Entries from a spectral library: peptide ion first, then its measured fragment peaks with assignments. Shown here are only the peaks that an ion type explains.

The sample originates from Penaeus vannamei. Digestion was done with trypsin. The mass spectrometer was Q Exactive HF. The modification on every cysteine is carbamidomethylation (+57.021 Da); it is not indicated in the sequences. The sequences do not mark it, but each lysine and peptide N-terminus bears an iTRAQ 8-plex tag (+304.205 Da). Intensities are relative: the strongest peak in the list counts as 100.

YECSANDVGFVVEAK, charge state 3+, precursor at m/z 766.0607
136.076   26 "immonium Y", 171.149   16 "internal VV-CO", 177.102   10 "internal GF-CO"
199.144   10 "internal VV", 201.124   13 "internal VE-CO", 205.098   12 "internal GF"
229.118   16 "internal VE", 230.077   14 "internal ND", 304.166   13 "internal VGF"
440.271   9 "a1", 451.313   100 "y1", 468.270   44 "b1"
522.348   82 "y2", 597.313   36 "b2", 633.385   17 "y3-H2O"
651.401   60 "y3", 750.461   80 "y4", 757.340   21 "b3"
826.366   10 "b4-H2O", 844.377   20 "b4", 849.534   21 "y5"
897.404   12 "b5-H2O", 915.412   19 "b5", 1029.449   13 "b6"
1053.622   15 "y7", 1144.482   71 "b7", 1243.557   13 "b8"
1300.572   56 "b9", 1447.645   15 "b10"
Probability: 99%